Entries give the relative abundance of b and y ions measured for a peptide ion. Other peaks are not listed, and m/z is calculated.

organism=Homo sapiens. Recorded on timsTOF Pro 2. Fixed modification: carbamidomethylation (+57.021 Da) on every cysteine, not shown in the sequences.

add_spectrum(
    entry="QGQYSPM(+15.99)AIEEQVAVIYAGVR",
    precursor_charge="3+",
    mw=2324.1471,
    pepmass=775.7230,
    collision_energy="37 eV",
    peaks=[(274.187,13,"y2"),(331.209,74,"y3"),(402.246,57,"y4"),(477.209,26,"b4"),(564.241,43,"b5"),(565.309,62,"y5"),(667.359,11,"y12(2+)"),(678.393,11,"y6"),(777.462,41,"y7"),(808.329,47,"b7"),(848.499,54,"y8"),(879.367,57,"b8"),(947.567,11,"y9"),(992.451,39,"b9"),(1075.626,100,"y10"),(1121.493,32,"b10"),(1204.668,60,"y11"),(1250.536,56,"b11"),(1333.711,39,"y12"),(1548.700,11,"b14")]
)

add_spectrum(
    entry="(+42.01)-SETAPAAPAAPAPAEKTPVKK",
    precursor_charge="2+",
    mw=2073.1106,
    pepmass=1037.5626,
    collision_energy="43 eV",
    peaks=[(360.140,100,"b3"),(431.177,76,"b4"),(471.329,63,"y4"),(528.230,25,"b5"),(572.377,11,"y5"),(599.267,66,"b6"),(670.304,45,"b7"),(829.514,15,"y7"),(900.551,53,"y8"),(909.431,14,"b10"),(997.604,36,"y9"),(1165.694,29,"y11"),(1174.574,62,"b13"),(1236.731,29,"y12"),(1404.821,47,"y14"),(1475.858,32,"y15"),(1546.895,24,"y16"),(1603.796,28,"b17"),(1643.948,15,"y17")]
)

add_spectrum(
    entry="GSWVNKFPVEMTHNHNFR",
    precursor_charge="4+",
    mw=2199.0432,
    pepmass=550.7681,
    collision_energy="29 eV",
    peaks=[(573.289,68,"y4"),(642.799,100,"y10(2+)"),(687.332,49,"y5"),(691.325,29,"y11(2+)"),(764.859,43,"y12(2+)"),(814.388,44,"b14(2+)"),(819.415,70,"b7"),(824.391,80,"y6"),(1185.522,16,"y9")]
)

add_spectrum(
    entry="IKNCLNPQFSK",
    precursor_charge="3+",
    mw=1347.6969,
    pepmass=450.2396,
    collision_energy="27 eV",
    peaks=[(234.145,88,"y2"),(303.666,46,"y5(2+)"),(356.229,92,"b3"),(381.213,25,"y3"),(509.272,62,"y4"),(516.260,34,"b4"),(606.325,77,"y5"),(720.367,100,"y6")]
)

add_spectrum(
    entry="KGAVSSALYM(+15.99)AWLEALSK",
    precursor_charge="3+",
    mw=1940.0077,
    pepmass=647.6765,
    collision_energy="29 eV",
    peaks=[(347.229,12,"y3"),(439.243,73,"b9(2+)"),(443.261,18,"b5"),(512.760,66,"b10(2+)"),(530.293,45,"b6"),(532.776,67,"y9(2+)"),(547.309,56,"y5"),(601.330,75,"b7"),(614.308,66,"y10(2+)"),(660.393,79,"y6"),(670.850,35,"y11(2+)"),(714.414,100,"b8"),(846.472,85,"y7"),(877.478,58,"b9"),(917.509,59,"y8"),(1024.513,75,"b10")]
)

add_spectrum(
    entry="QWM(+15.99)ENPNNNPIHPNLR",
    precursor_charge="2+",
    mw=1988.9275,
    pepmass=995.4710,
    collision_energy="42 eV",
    peaks=[(499.299,66,"y4"),(591.223,100,"b4"),(636.358,42,"y5"),(846.494,64,"y7"),(1399.719,89,"y12")]
)

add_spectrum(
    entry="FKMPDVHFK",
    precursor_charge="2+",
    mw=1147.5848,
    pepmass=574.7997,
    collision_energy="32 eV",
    peaks=[(276.171,40,"b2"),(294.181,7,"y2"),(407.211,62,"b3"),(431.240,30,"y3"),(504.264,41,"b4"),(530.309,66,"y4"),(645.336,22,"y5"),(718.359,7,"b6"),(742.388,100,"y6"),(855.418,7,"b7"),(873.429,52,"y7"),(1001.524,8,"y8")]
)